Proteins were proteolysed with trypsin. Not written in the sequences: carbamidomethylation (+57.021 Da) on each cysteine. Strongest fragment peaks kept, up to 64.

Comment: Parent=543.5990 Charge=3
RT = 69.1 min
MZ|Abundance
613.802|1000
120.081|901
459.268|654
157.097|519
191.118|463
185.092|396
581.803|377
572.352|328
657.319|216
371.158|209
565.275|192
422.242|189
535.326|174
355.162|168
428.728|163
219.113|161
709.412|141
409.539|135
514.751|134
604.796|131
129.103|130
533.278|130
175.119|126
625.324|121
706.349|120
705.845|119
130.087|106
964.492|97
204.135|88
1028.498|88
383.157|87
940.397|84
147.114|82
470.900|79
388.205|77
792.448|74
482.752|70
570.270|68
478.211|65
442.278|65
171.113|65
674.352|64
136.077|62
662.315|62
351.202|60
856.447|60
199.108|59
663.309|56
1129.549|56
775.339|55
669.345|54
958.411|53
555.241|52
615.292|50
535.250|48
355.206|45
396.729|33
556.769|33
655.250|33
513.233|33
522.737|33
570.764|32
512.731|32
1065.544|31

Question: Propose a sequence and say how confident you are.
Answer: FAPSPTGDM(ox)HIGNLR
How sure: high

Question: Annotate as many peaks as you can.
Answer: 613.802 y11²⁺, 120.081 imm(F), 459.268 y4, 157.097 internal PS-CO, 191.118 a2, 185.092 internal PS, 581.803 y11-CH4SO²⁺, 572.352 y5, 657.319 y12²⁺, 371.158 internal PTGD, 565.275 y10²⁺, 428.728 y7²⁺, 219.113 b2, 709.412 y6, 514.751 y9²⁺, 604.796 y11-H2O²⁺, 533.278 y10-CH4SO²⁺, 175.119 y1, 706.349 y13²⁺ isotope, 705.845 y13²⁺, 964.492 y9-CH4SO, 1028.498 y9, 470.900 y13³⁺, 792.448 y7-CH4SO, 482.752 y9-CH4SO²⁺, 171.113 internal IG, 856.447 y7, 199.108 internal PT, 1129.549 y10, 555.241 internal PSPTGD, 355.206 y6²⁺, 396.729 y7-CH4SO²⁺, 655.250 internal PTGDM(ox)H, 1065.544 y10-CH4SO